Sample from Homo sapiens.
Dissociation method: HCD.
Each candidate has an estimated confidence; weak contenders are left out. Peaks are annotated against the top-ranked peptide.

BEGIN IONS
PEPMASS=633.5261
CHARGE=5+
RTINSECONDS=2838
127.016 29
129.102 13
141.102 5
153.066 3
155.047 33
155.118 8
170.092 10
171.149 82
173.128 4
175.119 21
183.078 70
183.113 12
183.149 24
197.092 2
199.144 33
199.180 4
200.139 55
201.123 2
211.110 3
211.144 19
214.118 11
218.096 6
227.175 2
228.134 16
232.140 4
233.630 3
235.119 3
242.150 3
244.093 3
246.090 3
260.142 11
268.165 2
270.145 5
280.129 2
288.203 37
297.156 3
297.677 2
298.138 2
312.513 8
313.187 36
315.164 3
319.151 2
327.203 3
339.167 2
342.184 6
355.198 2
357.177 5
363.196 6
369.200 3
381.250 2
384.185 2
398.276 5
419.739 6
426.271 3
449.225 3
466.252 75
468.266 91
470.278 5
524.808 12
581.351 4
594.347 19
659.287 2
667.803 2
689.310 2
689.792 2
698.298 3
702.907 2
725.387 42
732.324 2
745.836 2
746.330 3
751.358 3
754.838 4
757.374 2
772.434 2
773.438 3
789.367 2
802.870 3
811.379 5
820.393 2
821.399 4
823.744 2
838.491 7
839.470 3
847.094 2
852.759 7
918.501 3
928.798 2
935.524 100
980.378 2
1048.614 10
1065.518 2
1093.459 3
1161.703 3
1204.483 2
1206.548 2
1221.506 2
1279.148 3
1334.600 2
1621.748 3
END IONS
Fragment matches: y1 at 175.119 | y2 at 232.140 | y3 at 369.200 | y4 at 466.252 | y4^2 at 233.630 | y5 at 594.347 | y5^2 at 297.677 | y6 at 725.387 | y6^2 at 363.196 | y7^2 at 419.739 | y8 at 935.524 | y8^2 at 468.266 | y8^3 at 312.513 | y9 at 1048.614 | y9^2 at 524.808 | y10 at 1161.703 | y10^2 at 581.351 | y4-17 at 449.225 | y8-17 at 918.501 | int. NEL-18 at 339.167 | int. PIM at 342.184 | int. NEL at 357.177 | int. PIMK at 470.278
Leading candidate: [Carbamyl]-MTLKTNFFATRNMC[Carbamidomethyl]NELLPIMKPHGR (very likely, 90%)
Modifications: carbamylation on the N-terminus and carbamidomethylation on C14 | Theoretical neutral mass: 3162.5711 Da | Precursor error: +7.3 ppm | Bond coverage: 10 of 25 | Protein: Carbonyl reductase [NADPH] 3 (CBR3, O75828) | Residues: 109-134 | Protein's organism: Homo sapiens | Neutral mass: 3162.594 Da